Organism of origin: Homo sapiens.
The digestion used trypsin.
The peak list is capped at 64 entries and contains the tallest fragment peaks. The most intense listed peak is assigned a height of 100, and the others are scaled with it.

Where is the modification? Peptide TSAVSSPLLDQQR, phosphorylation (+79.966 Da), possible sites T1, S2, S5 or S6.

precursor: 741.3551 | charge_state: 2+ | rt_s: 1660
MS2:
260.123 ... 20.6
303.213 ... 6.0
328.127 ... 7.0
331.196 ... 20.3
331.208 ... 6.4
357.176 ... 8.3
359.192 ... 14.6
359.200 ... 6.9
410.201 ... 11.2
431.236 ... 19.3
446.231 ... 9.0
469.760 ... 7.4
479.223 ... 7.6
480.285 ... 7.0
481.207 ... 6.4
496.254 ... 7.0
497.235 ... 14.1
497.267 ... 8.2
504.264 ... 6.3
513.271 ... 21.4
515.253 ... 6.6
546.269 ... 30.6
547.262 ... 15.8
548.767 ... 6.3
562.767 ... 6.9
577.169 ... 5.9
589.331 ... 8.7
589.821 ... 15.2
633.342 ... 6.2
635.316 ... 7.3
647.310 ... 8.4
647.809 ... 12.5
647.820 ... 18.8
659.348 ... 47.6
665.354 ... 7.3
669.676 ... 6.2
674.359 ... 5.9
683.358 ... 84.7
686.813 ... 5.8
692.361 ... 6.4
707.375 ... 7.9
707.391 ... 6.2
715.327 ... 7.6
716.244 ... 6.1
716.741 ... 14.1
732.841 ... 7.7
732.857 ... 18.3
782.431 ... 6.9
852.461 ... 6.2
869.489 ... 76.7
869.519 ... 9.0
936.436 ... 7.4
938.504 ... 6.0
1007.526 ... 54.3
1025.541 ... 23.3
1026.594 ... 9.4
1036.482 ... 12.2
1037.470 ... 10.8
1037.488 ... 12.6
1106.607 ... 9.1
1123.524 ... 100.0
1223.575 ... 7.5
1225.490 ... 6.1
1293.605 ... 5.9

S6 is the modified position, so the peptide reads TSAVSS(+79.97)PLLDQQR. Checked against b5 at 446.231 and y8 at 1036.482: S6 fits, no fit for S5. Take b3 at 260.123, b4 at 359.192 and y9 at 1123.524: this evidence fits S6 and not S2. The ions b3 at 260.123, b4 at 359.192 and y9 at 1123.524 fit S6 and not T1.

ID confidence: almost certain
Labelled peaks: 431.236 y3 +QQR, 546.269 y4 +D, 659.348 y5 +L, 869.489 y7 +PL, 1036.482 y8 +S(+79.97), 1123.524 y9 +S, 1293.605 y11 +AV, 647.310 y11^2, 260.123 b3 +TSA, 359.192 b4 +V, 446.231 b5 +S, 936.436 b9, 852.461 y7-NH3, 938.504 y8-H3PO4, 469.760 y8-H3PO4^2, 1025.541 y9-H3PO4, 513.271 y9-H3PO4^2, 515.253 b6-H3PO4, 331.196 a4, 692.361 p-H3PO4^2, 732.841 p-NH3^2, 357.176 LDQ internal, 647.809 y11^2 M+1, 1037.488 y8 M+1